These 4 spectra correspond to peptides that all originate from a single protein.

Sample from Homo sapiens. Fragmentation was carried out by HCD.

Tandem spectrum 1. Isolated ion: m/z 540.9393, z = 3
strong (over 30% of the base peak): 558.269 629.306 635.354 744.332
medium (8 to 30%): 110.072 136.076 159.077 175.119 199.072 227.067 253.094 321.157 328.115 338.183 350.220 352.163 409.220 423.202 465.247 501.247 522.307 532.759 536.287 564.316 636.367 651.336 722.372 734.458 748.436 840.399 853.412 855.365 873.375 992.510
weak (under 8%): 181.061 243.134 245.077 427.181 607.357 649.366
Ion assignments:
mz,ion
175.119,y1 +R
338.183,y2 +Y
501.247,y3 +Y
558.269,y4 +G
629.306,y5 +A
744.332,y6 +D
873.375,y7 +E
350.220,b3 +LVH
465.247,b4 +D
564.316,b5 +V
635.354,b6 +A
748.436,b7 +L
992.510,b9 +ED
321.157,y2-NH3
855.365,y7-H2O
607.357,a6
227.067,int. ED-H2O
243.134,int. LE
245.077,int. ED
253.094,int. HD
352.163,int. VHD
423.202,int. HDVA
110.072,H immonium
136.076,Y immonium
Peptide call: LVHDVALEDAGYYR
Chance of being right: 99%
Other contenders: n/a

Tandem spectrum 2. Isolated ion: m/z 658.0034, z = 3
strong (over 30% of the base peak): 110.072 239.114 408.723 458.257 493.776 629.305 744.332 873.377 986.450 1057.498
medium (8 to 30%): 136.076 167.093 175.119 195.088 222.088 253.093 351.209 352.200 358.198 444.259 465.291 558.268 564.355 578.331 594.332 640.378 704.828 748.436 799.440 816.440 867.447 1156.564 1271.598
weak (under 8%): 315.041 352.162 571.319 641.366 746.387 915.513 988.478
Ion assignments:
mz,ion
175.119,y1 +R
558.268,y4 +GYY
629.305,y5 +A
744.332,y6 +D
873.377,y7 +E
1057.498,y9 +AL
1156.564,y10 +V
1271.598,y11 +D
704.828,y12²⁺ +H
867.447,y15²⁺ +LLV
239.114,b2 +TH
352.200,b3 +L
564.355,b5 +LV
351.209,b6²⁺ +H
816.440,b7 +D
408.723,b7²⁺
915.513,b8 +V
458.257,b8²⁺
493.776,b9²⁺ +A
253.093,int. HD
352.162,int. VHD
110.072,H immonium
136.076,Y immonium
Peptide call: THLLVHDVALEDAGYYR
Chance of being right: 99%
Other contenders: n/a

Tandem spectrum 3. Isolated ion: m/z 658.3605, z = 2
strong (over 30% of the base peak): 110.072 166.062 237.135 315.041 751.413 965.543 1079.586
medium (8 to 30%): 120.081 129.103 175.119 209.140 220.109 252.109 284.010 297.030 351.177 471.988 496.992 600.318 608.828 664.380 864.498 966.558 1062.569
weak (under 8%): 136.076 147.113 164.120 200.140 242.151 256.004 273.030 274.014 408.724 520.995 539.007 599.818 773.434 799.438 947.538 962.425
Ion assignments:
mz,ion
175.119,y1 +R
664.380,y5
751.413,y6 +S
864.498,y7 +L
965.543,y8 +T
1079.586,y9 +N
608.828,y10²⁺ +H
237.135,b2 +VH
351.177,b3 +N
947.538,y8-H2O
1062.569,y9-NH3
599.818,y10-H2O²⁺
600.318,y10-NH3²⁺
209.140,a2
252.109,int. HN
110.072,H immonium
120.081,F immonium
Peptide call: VHNTLSFQTLR
Chance of being right: 99%
Other contenders: n/a

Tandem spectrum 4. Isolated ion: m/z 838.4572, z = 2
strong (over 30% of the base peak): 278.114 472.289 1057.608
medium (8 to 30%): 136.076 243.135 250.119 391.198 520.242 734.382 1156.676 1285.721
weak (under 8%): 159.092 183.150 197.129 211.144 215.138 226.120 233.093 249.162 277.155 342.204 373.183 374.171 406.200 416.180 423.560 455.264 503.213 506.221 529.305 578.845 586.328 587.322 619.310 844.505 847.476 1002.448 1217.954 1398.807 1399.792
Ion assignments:
mz,ion
472.289,y4
587.322,y5 +D
734.382,y6 +F
847.476,y7 +I
1057.608,y9 +PL
529.305,y9²⁺
1156.676,y10 +V
578.845,y10²⁺
1285.721,y11 +E
1398.807,y12 +I
278.114,b2 +NY
391.198,b3 +I
520.242,b4 +E
619.310,b5 +V
455.264,y4-NH3
373.183,b3-H2O
374.171,b3-NH3
503.213,b4-NH3
250.119,a2
183.150,int. PL-CO
197.129,int. VP
211.144,int. PL
215.138,int. IE-CO
243.135,int. IE
249.162,int. YI-CO
277.155,int. YI
342.204,int. IEV
406.200,int. YIE
586.328,int. PLIFD
136.076,Y immonium
Peptide call: NYIEVPLIFDPVTR
Chance of being right: 99%
Other contenders: n/a

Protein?
Interleukin-1 receptor type 2 (IL1R2, P27930).

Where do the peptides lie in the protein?
THLLVHDVALEDAGYYR (190-206), LVHDVALEDAGYYR (193-206), NYIEVPLIFDPVTR (304-317), VHNTLSFQTLR (328-338).

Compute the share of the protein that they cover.
The peptides include 42 of the 398 residues of the protein (11%).